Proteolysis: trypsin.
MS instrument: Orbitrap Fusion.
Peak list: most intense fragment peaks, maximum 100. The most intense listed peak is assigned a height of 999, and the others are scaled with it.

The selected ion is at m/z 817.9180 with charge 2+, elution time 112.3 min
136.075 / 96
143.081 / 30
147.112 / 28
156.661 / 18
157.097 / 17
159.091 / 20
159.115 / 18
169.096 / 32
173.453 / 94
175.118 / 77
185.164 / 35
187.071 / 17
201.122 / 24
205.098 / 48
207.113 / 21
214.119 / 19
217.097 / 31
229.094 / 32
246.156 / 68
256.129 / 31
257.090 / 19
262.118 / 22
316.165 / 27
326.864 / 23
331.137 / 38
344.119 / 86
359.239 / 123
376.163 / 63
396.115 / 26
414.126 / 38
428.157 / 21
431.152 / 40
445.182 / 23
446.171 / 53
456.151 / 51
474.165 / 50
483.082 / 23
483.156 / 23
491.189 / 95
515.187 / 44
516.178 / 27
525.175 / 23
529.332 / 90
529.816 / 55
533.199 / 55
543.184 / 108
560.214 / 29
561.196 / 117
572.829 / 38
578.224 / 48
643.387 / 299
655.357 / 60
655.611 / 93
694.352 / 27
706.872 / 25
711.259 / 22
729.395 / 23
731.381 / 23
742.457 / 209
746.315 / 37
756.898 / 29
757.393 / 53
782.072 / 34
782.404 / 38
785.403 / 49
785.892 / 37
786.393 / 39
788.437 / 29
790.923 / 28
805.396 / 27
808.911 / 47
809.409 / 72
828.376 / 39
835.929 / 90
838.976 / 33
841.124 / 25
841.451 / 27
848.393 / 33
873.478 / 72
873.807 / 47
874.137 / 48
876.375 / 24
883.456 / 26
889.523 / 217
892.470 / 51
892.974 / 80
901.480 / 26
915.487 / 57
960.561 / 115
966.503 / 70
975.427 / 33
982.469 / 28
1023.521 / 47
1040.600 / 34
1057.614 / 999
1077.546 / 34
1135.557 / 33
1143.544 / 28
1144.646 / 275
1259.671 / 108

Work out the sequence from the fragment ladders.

Given a precursor m/z of 817.9180 and a charge of 2+, the neutral mass equals 1633.821 Da.

y series from the C-terminal end, starting value H2O + H+ (19.018):
y1 175.118: +156.100 = R
y2 246.156: +71.038 = A
y3 359.239: +113.083 = L/I
y(n) 643.387: +284.148 = a gap, perhaps Q + R
y(n) 742.457: +99.070 = V
y(n) 889.523: +147.066 = F
y(n) 960.561: +71.038 = A
y(n) 1057.614: +97.053 = P
y(n) 1144.646: +87.032 = S
y(n) 1259.671: +115.025 = D
MH+ exceeds the last y ion by 375.16, corresponding to residues not identified by this step

b fragments, read from the N-terminus, starting with one proton (1.007):
b2 205.098: +204.091 = a gap, perhaps F + G
b3 262.118: +57.020 = G
b4 376.163: +114.045 = N
b5 491.189: +115.026 = D
b6 578.224: +87.035 = S
b8 746.315: +168.091 = a gap, perhaps A + P

What the steps support is (204.091 Da)GNDSPAFV(284.148 Da)LAR; they leave the rest open. Leu and Ile weigh the same, so both are written L.

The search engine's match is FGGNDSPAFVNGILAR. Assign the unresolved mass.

204.091: FG, 204.090 by calculation
284.148: NGI, 284.148 by calculation
Whole peptide: calculated 1633.821 Da, measured 1633.821.

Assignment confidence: 99%
Ions assigned:
169.096 PA internal
175.118 y(1)
205.098 b(2)
214.119 VN internal
229.094 GGN internal
246.156 y(2)
256.129 SPA internal
262.118 b(3)
316.165 PAF internal
344.119 GGND internal
359.239 y(3)
376.163 b(4)
474.165 b(5)-NH3
491.189 b(5)
560.214 b(6)-H2O
561.196 b(6)-NH3
572.829 y(11)^2
578.224 b(6)
643.387 y(6)
706.872 y(14)-H2O^2
742.457 y(7)
746.315 b(8)
808.911 precursor-H2O^2
809.409 precursor-NH3^2
889.523 y(8)
960.561 y(9)
975.427 b(10)-NH3
1057.614 y(10)
1144.646 y(11)
1259.671 y(12)